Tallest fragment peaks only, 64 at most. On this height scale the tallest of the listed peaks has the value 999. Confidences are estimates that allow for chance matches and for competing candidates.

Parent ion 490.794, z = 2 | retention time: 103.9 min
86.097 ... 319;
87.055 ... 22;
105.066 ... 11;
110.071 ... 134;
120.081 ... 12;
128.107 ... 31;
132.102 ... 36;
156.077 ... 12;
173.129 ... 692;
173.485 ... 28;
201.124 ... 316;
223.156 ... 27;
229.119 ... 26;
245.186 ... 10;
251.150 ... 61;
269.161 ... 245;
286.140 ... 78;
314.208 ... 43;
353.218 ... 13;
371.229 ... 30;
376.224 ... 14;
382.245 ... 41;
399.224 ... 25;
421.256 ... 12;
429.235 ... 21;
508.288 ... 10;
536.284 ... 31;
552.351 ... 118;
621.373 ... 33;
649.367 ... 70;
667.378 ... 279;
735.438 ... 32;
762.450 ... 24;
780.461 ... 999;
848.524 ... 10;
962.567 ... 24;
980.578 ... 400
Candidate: SILDGLIHL
Posterior probability: 0.99
Modified residues: none; Chemical formula: C45H77N11O13; Calculated mass: 979.5702 Da; Intensity explained: 92%; Cleavages seen: 6 of 8; Organism: Homo sapiens; Stretches of unproven order: S1-I2, G5-L6
Ion assignments: 86.10 imm(L/I) | 110.07 imm(H) | 132.10 y1 | 173.13 a2 | 201.12 b2 | 229.12 LD internal | 251.15 y2-H2O | 269.16 y2 | 286.14 LDG internal | 314.21 b3 | 382.25 y3 | 399.22 ILDG internal | 421.26 GLIH internal | 429.24 b4 | 552.35 y5 | 649.37 y6-H2O | 667.38 y6 | 762.45 y7-H2O | 780.46 y7 | 980.58 prec

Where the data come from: This one is from Homo sapiens. Sample details: run type: fraction series; strain: SK-N-MC expressing HLA-A*02:01; material: cells; health: Ewing sarcoma; treatment: untreated; extract: HLA class I peptides (bb7.2 immunoprecipitation); fraction: 6. A protease was not used on the sample before the peptides were measured. The instrument was Orbitrap Fusion.